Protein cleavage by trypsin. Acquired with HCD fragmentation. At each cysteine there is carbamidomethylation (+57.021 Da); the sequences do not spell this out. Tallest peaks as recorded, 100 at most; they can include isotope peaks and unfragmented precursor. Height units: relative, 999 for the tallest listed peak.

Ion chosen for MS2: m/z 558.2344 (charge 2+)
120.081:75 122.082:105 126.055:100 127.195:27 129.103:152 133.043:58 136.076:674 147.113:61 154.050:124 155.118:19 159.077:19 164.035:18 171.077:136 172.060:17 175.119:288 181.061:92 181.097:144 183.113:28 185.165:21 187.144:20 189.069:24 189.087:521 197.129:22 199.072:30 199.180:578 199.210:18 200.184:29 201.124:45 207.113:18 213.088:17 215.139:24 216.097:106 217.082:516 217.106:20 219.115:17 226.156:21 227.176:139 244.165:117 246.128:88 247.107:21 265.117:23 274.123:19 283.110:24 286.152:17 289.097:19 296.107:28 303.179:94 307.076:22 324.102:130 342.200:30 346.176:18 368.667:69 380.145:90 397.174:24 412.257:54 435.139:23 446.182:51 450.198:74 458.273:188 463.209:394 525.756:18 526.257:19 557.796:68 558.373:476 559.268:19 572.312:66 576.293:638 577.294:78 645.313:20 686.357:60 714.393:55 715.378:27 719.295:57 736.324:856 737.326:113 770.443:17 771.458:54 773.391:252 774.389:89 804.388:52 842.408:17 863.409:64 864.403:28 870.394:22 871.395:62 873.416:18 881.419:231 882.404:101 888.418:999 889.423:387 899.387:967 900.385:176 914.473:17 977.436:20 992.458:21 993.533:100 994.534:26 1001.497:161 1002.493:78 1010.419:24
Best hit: SEYCLCQR (firm, 99%)
Formula: C44H70N14O16S2; Bonds covered: 6 of 7; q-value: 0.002; Residues whose order the peaks leave open: S1-E2
Assignments: [(175.119, "y1 +R"), (303.179, "y2 +Q"), (463.209, "y3 +C"), (576.293, "y4 +L"), (736.324, "y5 +C"), (368.667, "y5++"), (899.387, "y6 +Y"), (450.198, "y6++"), (217.082, "b2 +SE"), (380.145, "b3 +Y"), (286.152, "y2-NH3"), (446.182, "y3-NH3"), (719.295, "y5-NH3"), (1010.419, "y7-H2O"), (199.072, "b2-H2O"), (189.087, "a2"), (246.128, "int(CL-CO)"), (274.123, "int(CL)"), (289.097, "int(CQ)"), (296.107, "int(YC-CO)"), (324.102, "int(YC)"), (133.043, "immonium C(cam)"), (136.076, "immonium Y"), (577.294, "y4 isotope"), (737.326, "y5 isotope"), (900.385, "y6 isotope")]